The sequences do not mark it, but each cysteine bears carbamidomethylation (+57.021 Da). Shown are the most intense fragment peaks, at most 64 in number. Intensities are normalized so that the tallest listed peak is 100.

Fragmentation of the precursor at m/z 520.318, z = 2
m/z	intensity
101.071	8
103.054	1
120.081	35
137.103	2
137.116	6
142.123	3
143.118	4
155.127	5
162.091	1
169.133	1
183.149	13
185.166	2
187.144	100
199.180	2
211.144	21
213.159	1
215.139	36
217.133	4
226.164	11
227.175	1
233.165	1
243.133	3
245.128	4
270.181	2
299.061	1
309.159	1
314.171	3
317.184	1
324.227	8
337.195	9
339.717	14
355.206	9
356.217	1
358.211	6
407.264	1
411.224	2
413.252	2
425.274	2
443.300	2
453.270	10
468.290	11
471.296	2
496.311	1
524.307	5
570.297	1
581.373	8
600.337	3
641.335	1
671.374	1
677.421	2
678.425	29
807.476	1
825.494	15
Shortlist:
- TLFPLIEAK[+8.0142]	very high, 99%
Elemental formula: C44[13C]6H82N8[15N]2O13; Share of listed intensity explained: 89%; Protein: X-ray repair cross-complementing protein 5 (XRCC5, P13010); Location: 535-543; Organism: Homo sapiens; Stretches of unproven order: T1-L2
Interpreted peaks: 120.081 immonium F, 137.116 y1-H2O, 155.127 y1, 183.149 int. PL-CO, 187.144 a2, 199.180 int. LI-CO, 211.144 int. PL, 215.139 b2, 217.133 int. FP-CO, 226.164 y2, 227.175 int. LI, 243.133 int. IE, 245.128 int. FP, 314.171 int. IEA, 324.227 int. PLI, 337.195 y3-H2O, 339.717 y6^2, 355.206 y3, 356.217 int. LIE, 358.211 int. LFP, 413.252 y7^2, 453.270 int. PLIE, 468.290 y4, 471.296 int. LFPL, 524.307 int. PLIEA, 581.373 y5, 678.425 y6, 807.476 y7-H2O, 825.494 y7

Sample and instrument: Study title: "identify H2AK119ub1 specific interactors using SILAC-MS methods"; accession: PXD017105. Sample from Homo sapiens. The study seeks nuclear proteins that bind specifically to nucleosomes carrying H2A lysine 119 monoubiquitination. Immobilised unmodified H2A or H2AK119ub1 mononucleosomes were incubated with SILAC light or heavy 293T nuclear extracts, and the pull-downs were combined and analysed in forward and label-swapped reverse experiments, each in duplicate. Recorded for this sample: strain: HEK293T; material: nuclear extract pull-down; extract: mononucleosome pull-down, in-gel digest; bait: H2AK119ub1 mononucleosome and unmodified H2A mononucleosome mixed. The proteins were cleaved with trypsin. Fragmentation: HCD; instrument: Q Exactive.